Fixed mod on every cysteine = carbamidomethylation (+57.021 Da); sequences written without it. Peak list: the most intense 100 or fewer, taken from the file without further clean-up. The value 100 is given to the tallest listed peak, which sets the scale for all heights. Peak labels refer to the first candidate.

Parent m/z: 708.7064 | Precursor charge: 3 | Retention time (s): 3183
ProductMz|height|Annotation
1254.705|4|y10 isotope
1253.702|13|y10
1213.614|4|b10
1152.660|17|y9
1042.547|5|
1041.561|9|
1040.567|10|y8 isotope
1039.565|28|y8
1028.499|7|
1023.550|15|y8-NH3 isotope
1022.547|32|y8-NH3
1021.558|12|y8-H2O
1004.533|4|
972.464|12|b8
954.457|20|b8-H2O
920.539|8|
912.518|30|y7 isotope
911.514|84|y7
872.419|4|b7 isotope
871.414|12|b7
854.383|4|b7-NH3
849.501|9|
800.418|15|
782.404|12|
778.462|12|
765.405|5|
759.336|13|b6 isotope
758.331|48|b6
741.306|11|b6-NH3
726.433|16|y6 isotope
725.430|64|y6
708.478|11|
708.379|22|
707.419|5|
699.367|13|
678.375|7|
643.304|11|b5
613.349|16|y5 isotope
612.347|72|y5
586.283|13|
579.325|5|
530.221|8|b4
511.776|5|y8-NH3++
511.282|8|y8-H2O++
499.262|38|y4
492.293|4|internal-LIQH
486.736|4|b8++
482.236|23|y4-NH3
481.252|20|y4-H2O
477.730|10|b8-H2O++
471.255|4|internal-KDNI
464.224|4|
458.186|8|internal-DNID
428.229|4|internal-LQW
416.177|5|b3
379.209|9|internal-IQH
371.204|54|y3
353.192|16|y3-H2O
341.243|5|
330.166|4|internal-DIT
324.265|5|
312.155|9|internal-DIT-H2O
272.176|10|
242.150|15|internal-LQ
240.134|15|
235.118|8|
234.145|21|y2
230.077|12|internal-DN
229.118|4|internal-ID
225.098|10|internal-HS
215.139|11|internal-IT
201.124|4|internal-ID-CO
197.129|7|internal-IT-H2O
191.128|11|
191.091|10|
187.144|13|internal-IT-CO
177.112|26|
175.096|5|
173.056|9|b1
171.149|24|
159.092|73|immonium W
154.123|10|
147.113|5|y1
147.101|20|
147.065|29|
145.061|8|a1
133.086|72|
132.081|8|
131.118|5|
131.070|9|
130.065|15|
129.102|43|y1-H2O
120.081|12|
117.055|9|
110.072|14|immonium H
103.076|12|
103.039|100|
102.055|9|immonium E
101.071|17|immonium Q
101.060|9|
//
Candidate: [Carbamyl]-EKDNIDITLQWLIQHSK
Confidence in the match: 65%
Also possible: n/a
Observed mass: 2123.097 Da

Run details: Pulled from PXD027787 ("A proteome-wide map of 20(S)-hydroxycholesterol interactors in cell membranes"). Organism(s): Mus musculus. Sample details: strain: NIH3T3; material: cell lysate; extract: biotinylated 20(S)-hydroxycholesterol probe pulldown. Digestion of the proteins employed trypsin. Fragmentation method: HCD.